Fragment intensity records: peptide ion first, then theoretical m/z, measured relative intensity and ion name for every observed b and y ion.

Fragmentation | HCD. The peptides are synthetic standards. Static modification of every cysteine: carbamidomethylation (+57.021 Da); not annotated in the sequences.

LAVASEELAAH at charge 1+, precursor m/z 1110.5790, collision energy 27
156.077 = 268 y1
185.128 = 34 b2
227.114 = 296 y2
284.197 = 99 b3
298.151 = 441 y3
355.234 = 129 b4
411.235 = 517 y4
442.266 = 82 b5
540.278 = 329 y5
571.309 = 160 b6
669.320 = 143 y6
700.351 = 945 b7
756.352 = 268 y7
813.435 = 777 b8
827.389 = 234 y8
884.472 = 999 b9
926.458 = 171 y9
955.509 = 661 b10

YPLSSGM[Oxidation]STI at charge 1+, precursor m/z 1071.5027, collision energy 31
261.123 = 999 b2
320.182 = 145 y3
374.207 = 479 b3
461.239 = 904 b4
548.271 = 414 b5
605.293 = 385 b6
611.271 = 249 y6
698.303 = 299 y7
752.328 = 530 b7
811.387 = 355 y8
839.360 = 287 b8
908.439 = 979 y9
940.408 = 132 b9

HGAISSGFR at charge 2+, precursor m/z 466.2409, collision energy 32
175.119 = 94 y1
195.088 = 422 b2
266.125 = 177 b3
322.187 = 5 y2
379.209 = 78 y3
466.241 = 999 y4
553.273 = 218 y5
610.294 = 28 b7
666.357 = 196 y6
737.394 = 334 y7
757.363 = 13 b8
794.416 = 989 y8

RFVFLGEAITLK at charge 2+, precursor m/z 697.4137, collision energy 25
147.113 = 778 y1
260.197 = 769 y2
304.177 = 26 b2
360.713 = 11 b6(2+)
361.245 = 999 y3
403.245 = 77 b3
425.235 = 140 b7(2+)
460.753 = 382 b8(2+)
474.329 = 130 y4
517.295 = 243 b9(2+)
545.366 = 355 y5
550.314 = 107 b4
567.819 = 845 b10(2+)
624.361 = 41 b11(2+)
663.398 = 157 b5
674.408 = 23 y6
720.419 = 48 b6
731.430 = 98 y7
844.514 = 26 y8
849.462 = 379 b7
920.499 = 423 b8
991.582 = 40 y9
1033.583 = 507 b9
1134.631 = 493 b10
1237.719 = 86 y11
1247.715 = 431 b11

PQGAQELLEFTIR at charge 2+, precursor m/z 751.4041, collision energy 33
175.119 = 304 y1
226.119 = 712 b2
283.140 = 362 b3
354.177 = 247 b4
389.251 = 116 y3
482.236 = 89 b5
536.319 = 205 y4
611.278 = 81 b6
665.362 = 238 y5
724.362 = 69 b7
778.446 = 342 y6
891.530 = 276 y7
1020.572 = 397 y8
1148.631 = 318 y9
1219.668 = 299 y10
1276.690 = 999 y11
1404.748 = 133 y12

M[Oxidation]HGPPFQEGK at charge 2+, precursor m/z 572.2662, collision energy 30
147.113 = 64 y1
204.134 = 251 y2
268.618 = 9 b5(2+)
285.102 = 560 b2
333.177 = 98 y3
342.123 = 274 b3
406.181 = 32 b7(2+)
461.235 = 52 y4
498.749 = 207 y9(2+)
608.304 = 41 y5
683.297 = 66 b6
705.357 = 114 y6
802.409 = 625 y7
811.356 = 80 b7
859.431 = 999 y8
940.398 = 86 b8
996.490 = 64 y9
997.420 = 40 b9

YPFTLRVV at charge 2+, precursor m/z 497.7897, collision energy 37
118.086 = 42 y1
217.155 = 179 y2
261.123 = 36 b2
373.256 = 61 y3
416.258 = 101 y7(2+)
486.340 = 154 y4
587.388 = 662 y5
734.456 = 999 y6
831.509 = 317 y7

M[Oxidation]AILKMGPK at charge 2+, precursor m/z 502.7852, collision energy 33
147.113 = 166 y1
219.080 = 424 b2
244.166 = 148 y2
301.187 = 300 y3
332.164 = 447 b3
337.207 = 16 y6(2+)
393.749 = 136 y7(2+)
429.267 = 82 y8(2+)
432.228 = 380 y4
445.248 = 28 b4
560.323 = 384 y5
573.343 = 8 b5
673.407 = 999 y6
704.383 = 26 b6
761.405 = 41 b7
786.491 = 641 y7
857.528 = 215 y8

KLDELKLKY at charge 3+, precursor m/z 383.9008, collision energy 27
182.081 = 595 y1
212.134 = 16 y3(2+)
242.186 = 439 b2
276.181 = 110 y4(2+)
310.176 = 298 y2
332.723 = 814 y5(2+)
357.213 = 157 b3
364.221 = 5 b6(2+)
397.245 = 130 y6(2+)
420.763 = 94 b7(2+)
423.260 = 449 y3
454.758 = 397 y7(2+)
484.811 = 134 b8(2+)
486.256 = 238 b4
511.300 = 999 y8(2+)
551.355 = 439 y4
599.340 = 195 b5
664.439 = 129 y5
727.435 = 124 b6
793.482 = 114 y6
840.519 = 93 b7
908.509 = 166 y7